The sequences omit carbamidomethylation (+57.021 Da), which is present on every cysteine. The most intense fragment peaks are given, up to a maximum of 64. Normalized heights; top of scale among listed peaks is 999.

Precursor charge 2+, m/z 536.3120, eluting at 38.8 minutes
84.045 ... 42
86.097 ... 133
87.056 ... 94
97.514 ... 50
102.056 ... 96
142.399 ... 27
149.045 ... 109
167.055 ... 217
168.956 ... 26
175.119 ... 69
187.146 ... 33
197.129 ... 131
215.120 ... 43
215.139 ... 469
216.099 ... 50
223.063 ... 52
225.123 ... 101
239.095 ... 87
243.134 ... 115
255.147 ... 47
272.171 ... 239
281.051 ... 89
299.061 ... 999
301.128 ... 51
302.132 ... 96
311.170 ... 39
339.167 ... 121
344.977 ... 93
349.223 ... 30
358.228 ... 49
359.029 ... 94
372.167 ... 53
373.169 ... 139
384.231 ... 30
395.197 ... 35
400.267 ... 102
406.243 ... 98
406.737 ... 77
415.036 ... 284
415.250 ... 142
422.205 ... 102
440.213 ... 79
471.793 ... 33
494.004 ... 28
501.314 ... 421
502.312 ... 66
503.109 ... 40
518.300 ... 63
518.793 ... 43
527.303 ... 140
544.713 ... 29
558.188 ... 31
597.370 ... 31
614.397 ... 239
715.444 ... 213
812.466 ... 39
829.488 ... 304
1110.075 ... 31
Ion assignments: y1 +R at 175.119, y2 +P at 272.171, y3 +K at 400.267, y4 +T at 501.314, y5 +L at 614.397, y6 +T at 715.444, y6++ at 358.228, y7 +N at 829.488, y7++ at 415.250, y8++ +L at 471.793, b2 +EL at 243.134, y2-NH3 at 255.147, y5-NH3 at 597.370, y6-H2O++ at 349.223, y7-NH3 at 812.466, y7-H2O++ at 406.243, y7-NH3++ at 406.737, b2-H2O at 225.123, b3-H2O at 339.167, b4-H2O at 440.213, a1 at 102.056, a2 at 215.139, precursor-H2O++ at 527.303, NT internal at 216.099, imm. E-H2O at 84.045, imm. L/I at 86.097, imm. N at 87.056
First choice: ELNTLTKPR, near certain
Error: +1.0 ppm | Backbone bonds with an ion: 8 of 8 | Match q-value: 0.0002 | Observed mass: 1070.609 Da

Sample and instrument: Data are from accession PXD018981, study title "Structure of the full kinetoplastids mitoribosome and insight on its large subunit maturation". The study's record names Leishmania tarentolae and Trypanosoma cruzi cruzi. Protein cleavage by trypsin. MS/MS acquired on Q Exactive.